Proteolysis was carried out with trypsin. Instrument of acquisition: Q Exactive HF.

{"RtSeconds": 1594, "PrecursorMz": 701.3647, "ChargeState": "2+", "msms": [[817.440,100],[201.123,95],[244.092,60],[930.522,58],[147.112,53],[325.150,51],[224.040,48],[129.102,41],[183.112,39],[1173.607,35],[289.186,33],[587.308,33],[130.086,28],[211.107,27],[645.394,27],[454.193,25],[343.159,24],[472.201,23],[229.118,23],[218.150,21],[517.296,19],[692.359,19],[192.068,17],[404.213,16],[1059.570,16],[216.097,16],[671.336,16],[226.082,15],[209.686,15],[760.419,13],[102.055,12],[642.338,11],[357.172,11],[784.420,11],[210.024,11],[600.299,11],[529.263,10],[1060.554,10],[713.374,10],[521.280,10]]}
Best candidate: EVNELGDKLDAAK (very strong)
Monoisotopic mass: 1400.7147 Da
Bonds covered: 11 of 12
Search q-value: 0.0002
Observed mass: 1400.715 Da
Explained peaks:
102.06  a1+
129.10  y1-H2O+
130.09  y1-NH3+
147.11  y1+
201.12  a2+
211.11  b2-H2O+
216.10  NE-CO internal
218.15  y2+
226.08  NE-H2O internal
229.12  b2+
244.09  NE internal
289.19  y3+
325.15  b3-H2O+
343.16  b3+
404.21  y4+
454.19  b4-H2O+
472.20  b4+
517.30  y5+
521.28  y10-H2O++
587.31  y11++
645.39  y6+
692.36  p-H2O++
760.42  y7+
817.44  y8+
930.52  y9+
1059.57  y10+
1173.61  y11+